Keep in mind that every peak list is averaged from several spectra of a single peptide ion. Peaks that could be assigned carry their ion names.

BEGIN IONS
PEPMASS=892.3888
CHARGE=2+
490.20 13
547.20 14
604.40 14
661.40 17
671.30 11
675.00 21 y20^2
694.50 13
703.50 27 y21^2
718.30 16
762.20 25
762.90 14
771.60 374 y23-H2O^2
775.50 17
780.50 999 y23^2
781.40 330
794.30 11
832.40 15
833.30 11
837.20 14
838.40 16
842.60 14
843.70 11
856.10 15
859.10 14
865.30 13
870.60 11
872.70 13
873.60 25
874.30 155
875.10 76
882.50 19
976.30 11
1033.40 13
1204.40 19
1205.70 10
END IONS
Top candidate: Q[-17.0265]IPGGGSGGGGSGGGGGGGGSGGGR
Posterior probability: 0.99
Modifications: cyclisation to pyroglutamate on Q1
Molecular formula: C67H106N28O30
Calculated mass: 1782.7630 Da
Explained intensity: 59%
Cleavages seen: 3 of 24
Residues the ladder does not order: Q1-I2, P3-G4, G6-R25

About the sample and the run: This one is from Rattus norvegicus. Acquired with CID fragmentation. Fragment m/z values are accurate only to about 0.5.